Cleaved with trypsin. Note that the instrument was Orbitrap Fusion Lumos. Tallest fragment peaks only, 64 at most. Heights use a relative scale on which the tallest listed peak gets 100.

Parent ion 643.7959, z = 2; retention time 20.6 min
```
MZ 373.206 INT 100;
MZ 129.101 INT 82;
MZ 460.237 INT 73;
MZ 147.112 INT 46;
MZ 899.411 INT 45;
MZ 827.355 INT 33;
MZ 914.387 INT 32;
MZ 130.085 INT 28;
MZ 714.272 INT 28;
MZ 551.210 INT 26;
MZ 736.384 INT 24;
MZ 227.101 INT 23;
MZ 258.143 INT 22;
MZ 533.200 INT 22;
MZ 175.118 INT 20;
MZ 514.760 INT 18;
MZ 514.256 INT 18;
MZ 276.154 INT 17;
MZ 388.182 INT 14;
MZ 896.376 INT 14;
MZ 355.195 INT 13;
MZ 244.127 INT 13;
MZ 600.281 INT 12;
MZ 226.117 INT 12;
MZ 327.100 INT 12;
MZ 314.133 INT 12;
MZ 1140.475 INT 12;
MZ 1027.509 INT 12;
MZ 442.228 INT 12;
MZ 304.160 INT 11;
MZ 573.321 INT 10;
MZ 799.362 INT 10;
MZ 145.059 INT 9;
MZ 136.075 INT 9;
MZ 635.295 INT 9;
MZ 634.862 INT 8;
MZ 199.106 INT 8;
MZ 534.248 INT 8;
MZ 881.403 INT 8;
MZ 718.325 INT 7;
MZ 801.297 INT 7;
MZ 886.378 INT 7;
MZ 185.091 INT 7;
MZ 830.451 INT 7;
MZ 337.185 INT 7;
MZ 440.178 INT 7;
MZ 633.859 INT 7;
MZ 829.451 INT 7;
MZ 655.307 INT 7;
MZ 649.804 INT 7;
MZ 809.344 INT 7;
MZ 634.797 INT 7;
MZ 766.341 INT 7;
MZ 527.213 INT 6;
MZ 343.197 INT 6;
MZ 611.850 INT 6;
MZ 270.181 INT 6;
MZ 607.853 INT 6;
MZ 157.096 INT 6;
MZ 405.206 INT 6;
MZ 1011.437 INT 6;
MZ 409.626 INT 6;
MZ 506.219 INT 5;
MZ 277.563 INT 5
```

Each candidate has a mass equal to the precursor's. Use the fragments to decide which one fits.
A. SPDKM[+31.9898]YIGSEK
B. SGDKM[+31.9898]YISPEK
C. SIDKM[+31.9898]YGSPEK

Option B, SGDKM[+31.9898]YISPEK.

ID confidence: 0.90
Annotated peaks: [(373.206, "y(3)"), (129.101, "y(1)-18"), (460.237, "y(4)"), (147.112, "y(1)"), (899.411, "y(7)"), (827.355, "b(7)"), (914.387, "b(8)"), (130.085, "y(1)-17"), (714.272, "b(6)"), (551.210, "b(5)"), (736.384, "y(6)"), (227.101, "int PE"), (258.143, "y(2)-18"), (533.200, "b(5)-18"), (514.760, "y(8)(2+) isotope"), (514.256, "y(8)(2+)"), (276.154, "y(2)"), (388.182, "b(4)"), (896.376, "b(8)-18"), (355.195, "y(3)-18"), (244.127, "int DK"), (600.281, "y(10)(2+)"), (327.100, "int M[+31.9898]Y"), (314.133, "int SPE"), (1140.475, "b(10)"), (1027.509, "y(8)"), (442.228, "y(4)-18"), (573.321, "y(5)"), (799.362, "a(7)"), (145.059, "b(2)"), (136.075, "imm(Y)"), (635.295, "precursor-18(2+) isotope"), (199.106, "int PE-28"), (881.403, "y(7)-18"), (185.091, "int SP"), (809.344, "b(7)-18"), (634.797, "precursor-18(2+)"), (527.213, "int M[+31.9898]YIS"), (157.096, "int SP-28"), (1011.437, "b(9)"), (506.219, "b(9)(2+)")]